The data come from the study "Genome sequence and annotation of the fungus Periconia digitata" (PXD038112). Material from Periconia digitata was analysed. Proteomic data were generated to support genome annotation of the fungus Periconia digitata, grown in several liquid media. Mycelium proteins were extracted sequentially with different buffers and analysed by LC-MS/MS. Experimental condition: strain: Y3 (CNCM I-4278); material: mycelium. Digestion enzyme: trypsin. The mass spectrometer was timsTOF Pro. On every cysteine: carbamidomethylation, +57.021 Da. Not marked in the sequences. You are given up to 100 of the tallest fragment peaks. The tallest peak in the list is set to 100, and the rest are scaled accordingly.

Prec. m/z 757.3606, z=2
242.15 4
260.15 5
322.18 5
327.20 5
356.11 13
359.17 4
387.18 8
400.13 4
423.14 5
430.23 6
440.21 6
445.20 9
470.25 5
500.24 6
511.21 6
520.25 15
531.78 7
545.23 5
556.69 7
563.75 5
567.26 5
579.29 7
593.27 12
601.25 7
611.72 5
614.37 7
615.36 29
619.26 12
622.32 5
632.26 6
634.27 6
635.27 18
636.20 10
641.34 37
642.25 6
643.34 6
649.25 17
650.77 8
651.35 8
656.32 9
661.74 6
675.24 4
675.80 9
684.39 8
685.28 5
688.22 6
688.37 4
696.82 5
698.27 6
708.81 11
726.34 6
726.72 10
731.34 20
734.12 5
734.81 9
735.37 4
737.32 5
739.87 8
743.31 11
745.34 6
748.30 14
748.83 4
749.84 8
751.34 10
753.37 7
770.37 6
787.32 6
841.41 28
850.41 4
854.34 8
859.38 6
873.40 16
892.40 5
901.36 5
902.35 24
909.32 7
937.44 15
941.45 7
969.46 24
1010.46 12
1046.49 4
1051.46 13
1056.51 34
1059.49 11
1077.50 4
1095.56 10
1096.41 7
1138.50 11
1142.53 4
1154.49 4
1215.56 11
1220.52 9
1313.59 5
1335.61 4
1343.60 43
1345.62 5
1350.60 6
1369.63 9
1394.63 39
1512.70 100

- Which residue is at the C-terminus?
  The residue is threonine (T).

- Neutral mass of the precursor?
  Subtract 1.00728 from the m/z and multiply the result by 2: 1512.707 Da.

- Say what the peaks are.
  * 387.18 = b4
* 440.21 = b5-H2O
* 520.25 = y9-NH3^2
* 641.34 = y5
* 726.34 = b8-H2O
* 770.37 = y6
* 841.41 = y7
* 873.40 = b9
* 969.46 = y8
* 1056.51 = y9
* 1059.49 = b10
* 1343.60 = y12
* 1394.63 = b13

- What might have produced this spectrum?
  VAESASQAEWVHVT (0.99)

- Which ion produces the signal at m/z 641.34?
  Peak at m/z 641.34, assigned y5: the last 5 residues (WVHVT), charge 1+.

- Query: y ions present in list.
  y5, y6, y7, y8, y9 and y12.

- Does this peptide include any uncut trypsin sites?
  No missed cleavages.